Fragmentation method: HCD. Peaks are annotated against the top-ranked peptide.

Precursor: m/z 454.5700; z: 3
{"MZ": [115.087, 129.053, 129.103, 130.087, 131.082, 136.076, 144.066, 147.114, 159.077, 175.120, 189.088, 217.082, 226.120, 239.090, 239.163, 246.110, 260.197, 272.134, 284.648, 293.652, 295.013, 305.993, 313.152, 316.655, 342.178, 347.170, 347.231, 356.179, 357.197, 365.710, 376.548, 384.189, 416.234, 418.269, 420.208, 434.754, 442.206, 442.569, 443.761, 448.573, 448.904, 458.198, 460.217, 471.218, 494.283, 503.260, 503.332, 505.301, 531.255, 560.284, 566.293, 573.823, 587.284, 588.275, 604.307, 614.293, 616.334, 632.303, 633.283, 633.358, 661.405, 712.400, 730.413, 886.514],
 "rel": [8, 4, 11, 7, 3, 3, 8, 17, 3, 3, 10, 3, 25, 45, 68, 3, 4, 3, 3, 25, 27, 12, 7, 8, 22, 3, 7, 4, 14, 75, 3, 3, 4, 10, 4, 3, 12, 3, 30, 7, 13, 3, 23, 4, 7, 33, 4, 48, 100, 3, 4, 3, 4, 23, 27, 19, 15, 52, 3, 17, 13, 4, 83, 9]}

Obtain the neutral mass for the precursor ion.
Result 1360.688 Da; calc: (m/z − 1.00728) × 3.

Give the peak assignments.
147.114 is y1+ | 260.197 is y2+ | 347.231 is y3+ | 418.269 is y4+ | 505.301 is y5+ | 633.358 is y6+ | 730.413 is y7+ | 365.710 is y7++ | 416.234 is y8++ | 272.134 is b2+ | 460.217 is b4+ | 531.255 is b5+ | 632.303 is b6+ | 316.655 is b6++ | 129.103 is y1-H2O+ | 130.087 is y1-NH3+ | 616.334 is y6-NH3+ | 712.400 is y7-H2O+ | 357.197 is y7-NH3++ | 442.206 is b4-H2O+ | 614.293 is b6-H2O+ | 356.179 is b7-H2O++ | 420.208 is b8-H2O++ | 503.260 is a5+ | 604.307 is a6+ | 448.573 is prec-H2O+++ | 131.082 is internal SA-CO | 159.077 is internal SA | 189.088 is internal TS | 217.082 is internal DT | 226.120 is internal PQ | 246.110 is internal SAS | 313.152 is internal PQS | 384.189 is internal PQSA | 471.218 is internal PQSAS

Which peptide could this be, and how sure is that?
1) RDTSATPQSASIK, fairly confident

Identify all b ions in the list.
b2, b4, b5 and b6.

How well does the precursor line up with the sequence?
Theoretical m/z 454.5722; mass error -4.8 ppm.

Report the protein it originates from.
Platelet-derived growth factor D (PDGFD, Q9GZP0), residues 19 to 31.

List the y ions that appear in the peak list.
y1, y2, y3, y4, y5, y6, y7 and y8.